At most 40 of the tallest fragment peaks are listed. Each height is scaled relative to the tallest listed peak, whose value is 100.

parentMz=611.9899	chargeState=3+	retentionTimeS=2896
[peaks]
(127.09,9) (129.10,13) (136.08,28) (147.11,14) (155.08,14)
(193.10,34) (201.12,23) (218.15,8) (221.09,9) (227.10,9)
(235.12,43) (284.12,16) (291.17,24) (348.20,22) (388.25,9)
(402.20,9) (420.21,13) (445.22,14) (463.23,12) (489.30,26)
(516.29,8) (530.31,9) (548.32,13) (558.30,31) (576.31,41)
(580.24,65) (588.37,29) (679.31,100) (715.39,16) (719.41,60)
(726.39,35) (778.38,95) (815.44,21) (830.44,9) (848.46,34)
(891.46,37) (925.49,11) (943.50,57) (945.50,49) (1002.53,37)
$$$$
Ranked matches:
  EVPHIPAAQIVVC[Carbamidomethyl]ESGK 99%
Modified residues: carbamidomethylation on C13; Formula: C80H132N22O25S; Monoisotopic mass: 1832.9455 Da; Precursor mass error: +1.3 ppm; Backbone bonds with an ion: 10 of 16; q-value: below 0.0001; Observed mass: 1832.948 Da
Peak labels:
* 147.11 = y1
* 291.17 = y3
* 420.21 = y4
* 580.24 = y5
* 679.31 = y6
* 778.38 = y7
* 891.46 = y8
* 463.23 = b4
* 576.31 = b5
* 815.44 = b8
* 943.50 = b9
* 129.10 = y1-H2O
* 402.20 = y4-H2O
* 445.22 = b4-H2O
* 558.30 = b5-H2O
* 726.39 = b7-H2O
* 925.49 = b9-H2O
* 201.12 = a2
* 548.32 = a5
* 235.12 = PH internal
* 348.20 = PHI internal
* 516.29 = PHIPA internal
Probably co-isolated: GYGPEMVTGLAK [z=2] - y2 218.15, b2 221.09, y4 388.25, y5 489.30, y6 588.37, y7 719.41, y8 848.46, y9 945.50, y10 1002.53

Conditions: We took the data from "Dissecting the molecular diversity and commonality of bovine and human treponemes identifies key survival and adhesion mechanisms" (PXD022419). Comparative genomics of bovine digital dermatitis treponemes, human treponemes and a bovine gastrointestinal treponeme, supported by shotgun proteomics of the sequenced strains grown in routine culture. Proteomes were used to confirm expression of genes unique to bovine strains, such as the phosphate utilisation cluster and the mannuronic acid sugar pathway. Protease for the digest: trypsin. Mass spectrometer used: Q Exactive.